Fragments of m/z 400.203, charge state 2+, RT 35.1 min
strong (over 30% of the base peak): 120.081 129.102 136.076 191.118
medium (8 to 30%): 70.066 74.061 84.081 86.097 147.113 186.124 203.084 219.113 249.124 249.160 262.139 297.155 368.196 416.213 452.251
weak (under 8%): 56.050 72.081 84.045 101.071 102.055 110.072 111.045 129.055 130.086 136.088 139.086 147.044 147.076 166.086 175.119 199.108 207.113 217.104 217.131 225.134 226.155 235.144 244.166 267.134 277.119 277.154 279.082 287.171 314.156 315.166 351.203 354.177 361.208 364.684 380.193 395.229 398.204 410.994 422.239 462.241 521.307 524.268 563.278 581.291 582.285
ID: AFEGKTF (99%)
Modified residues: none | Molecular formula: C38H54N8O11 | Theoretical neutral mass: 798.3912 Da | Species: Mus musculus | Measured neutral mass: 798.391 Da
Ion assignments: 74.06 T immonium, 84.05 E-H2O immonium, 84.08 K-NH3 immonium, 102.06 E immonium, 120.08 F immonium, 166.09 y1, 191.12 a2, 219.11 b2, 249.12 y2-H2O, 267.13 y2, 287.17 internal GKT, 297.16 internal EGK-H2O, 315.17 internal EGK, 364.68 y6++, 395.23 y3, 416.21 internal EGKT, 452.25 y4, 563.28 y5-H2O, 581.29 y5

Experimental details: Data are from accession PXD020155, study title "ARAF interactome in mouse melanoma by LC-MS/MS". The sample material stems from Mus musculus. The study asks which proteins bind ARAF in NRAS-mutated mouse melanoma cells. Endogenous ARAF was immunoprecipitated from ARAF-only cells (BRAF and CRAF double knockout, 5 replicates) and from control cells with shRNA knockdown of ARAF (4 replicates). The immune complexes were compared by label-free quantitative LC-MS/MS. Sample details: strain: NRAS-mutated mouse melanoma cells; material: cultured melanoma cells; medium: HAM F-12 with 10% fetal bovine serum; extract: anti-ARAF immunoprecipitation, on-bead tryptic digest. Proteins were proteolysed with trypsin. Instrument: Q Exactive HF-X (fragmentation by HCD).